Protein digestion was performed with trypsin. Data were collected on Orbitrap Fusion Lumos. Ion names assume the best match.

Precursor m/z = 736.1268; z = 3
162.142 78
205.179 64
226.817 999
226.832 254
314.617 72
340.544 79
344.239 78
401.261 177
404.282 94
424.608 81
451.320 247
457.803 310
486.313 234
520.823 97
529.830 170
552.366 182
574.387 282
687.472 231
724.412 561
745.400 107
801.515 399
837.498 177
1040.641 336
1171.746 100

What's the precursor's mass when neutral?
Multiplying (m/z − 1.00728) by 3 gives a neutral mass of 2205.359 Da.

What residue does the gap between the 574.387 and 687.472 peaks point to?
Between the peaks lies a gap of 113.085, matching leucine or isoleucine (L/I), for which the residue mass is 113.084.

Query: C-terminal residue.
Lysine (K)

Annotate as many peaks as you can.
| m/z | ion |
|---|---|
| 724.41 | y4 |
| 801.52 | b5 |
| 1040.64 | b8-H2O |
| 574.39 | b3 |
| 451.32 | y1 |
| 687.47 | b4 |
| 552.37 | y2 |
| 837.50 | y5 |
| 1171.75 | b9 |
| 404.28 | b1 |

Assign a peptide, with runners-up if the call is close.
[TMTpro]-VGIINLGSLVVLGDTK[TMTpro], probability 0.99

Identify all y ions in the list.
y1, y2, y4 and y5.

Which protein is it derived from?
Putative ATP-binding component of a transport system (yadG, Q6ML88), residues 205 to 220.

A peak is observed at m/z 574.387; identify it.
That's b3 at m/z 574.387, in other words the first 3 residues (VGI), charge 1+.

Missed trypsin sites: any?
Missed sites: 0.